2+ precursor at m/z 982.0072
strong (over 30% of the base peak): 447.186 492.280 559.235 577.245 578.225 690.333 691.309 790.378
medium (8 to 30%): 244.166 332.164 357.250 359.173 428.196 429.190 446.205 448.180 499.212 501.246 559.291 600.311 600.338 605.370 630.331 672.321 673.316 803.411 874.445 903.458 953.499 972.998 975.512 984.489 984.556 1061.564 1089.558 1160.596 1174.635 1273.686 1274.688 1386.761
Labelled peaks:
| m/z | ion |
|---|---|
| 244.17 | y2+ |
| 332.16 | int(SML) |
| 357.25 | y3+ |
| 359.17 | b3+ |
| 428.20 | b4-H2O+ |
| 446.21 | b4+ |
| 448.18 | int(ANDF) |
| 559.24 | b5-H2O+ |
| 577.25 | b5+ |
| 600.34 | y5+ |
| 672.32 | b6-H2O+ |
| 673.32 | b6-NH3+ |
| 690.33 | b6+ |
| 803.41 | b7+ |
| 874.45 | b8+ |
| 973.00 | precursor-H2O++ |
| 975.51 | y8+ |
| 1089.56 | y9+ |
| 1160.60 | y10+ |
| 1273.69 | y11+ |
| 1274.69 | y11+ isotope |
| 1386.76 | y12+ |
Peptide candidates:
1) MINSMLLANDFINELPK (confidence 99%)
Mods: none; Chemical formula: C87H143N21O26S2; Theoretical neutral mass: 1961.9955 Da; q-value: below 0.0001; Source protein: Peptidase T (pepT, A0ABY0LKM9); Residues the ladder does not order: M1-N3, D10-I12, N13-E14, P16-K17

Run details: The sample is from Flavobacterium sp. F52. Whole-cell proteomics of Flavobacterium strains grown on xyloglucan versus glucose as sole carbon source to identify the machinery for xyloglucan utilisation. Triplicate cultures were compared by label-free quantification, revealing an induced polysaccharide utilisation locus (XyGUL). Sample details: material: whole cells; medium: minimal A medium with glucose. The protein sample was treated with trypsin for digestion. Note that the instrument was Orbitrap Fusion.